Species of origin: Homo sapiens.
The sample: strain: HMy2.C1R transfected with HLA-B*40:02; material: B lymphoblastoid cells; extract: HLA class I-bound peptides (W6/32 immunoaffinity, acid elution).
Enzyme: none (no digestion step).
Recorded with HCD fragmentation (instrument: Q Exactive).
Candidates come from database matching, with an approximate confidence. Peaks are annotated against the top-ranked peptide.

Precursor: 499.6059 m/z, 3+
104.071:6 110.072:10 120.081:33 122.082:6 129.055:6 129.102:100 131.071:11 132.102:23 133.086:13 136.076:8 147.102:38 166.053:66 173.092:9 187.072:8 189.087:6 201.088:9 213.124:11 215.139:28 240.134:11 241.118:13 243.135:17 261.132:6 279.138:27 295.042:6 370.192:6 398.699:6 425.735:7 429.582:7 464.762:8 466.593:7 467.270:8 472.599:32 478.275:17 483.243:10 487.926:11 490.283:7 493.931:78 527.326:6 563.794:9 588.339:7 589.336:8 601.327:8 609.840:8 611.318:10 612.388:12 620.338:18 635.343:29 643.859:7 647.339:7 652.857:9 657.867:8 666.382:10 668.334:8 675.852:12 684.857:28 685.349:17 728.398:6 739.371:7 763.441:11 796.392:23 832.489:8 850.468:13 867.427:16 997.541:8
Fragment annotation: 120.081 -> F immonium | 166.053 -> y1 | 215.139 -> y2-CH4SO | 240.134 -> b2-H2O | 241.118 -> b2-NH3 | 243.135 -> internal EL | 279.138 -> y2 | 425.735 -> y7 2+ | 478.275 -> parent-CH4SO 3+ | 483.243 -> b4-NH3 | 493.931 -> parent-NH3 3+ | 563.794 -> y9 2+ | 588.339 -> y10-CH4SO 2+ | 601.327 -> b10-NH3 2+ | 609.840 -> b10 2+ | 620.338 -> y10 2+ | 635.343 -> y5 | 647.339 -> b5 | 652.857 -> y11-CH4SO 2+ | 657.867 -> b11-NH3 2+ | 666.382 -> b11 2+ | 675.852 -> y11-H2O 2+ | 684.857 -> y11 2+ | 763.441 -> y6 | 850.468 -> y7 | 997.541 -> y8
Likeliest peptide: KELEFSKDKILM(ox)
Est. probability: 99%
PTMs: oxidation on M12 | Elemental formula: C67H113N15O21S | Error: +0.2 ppm | Bonds covered: 9 of 11 | From protein: ATP-dependent zinc metalloprotease YME1L1 (YME1L1, Q96TA2) | Organism: Homo sapiens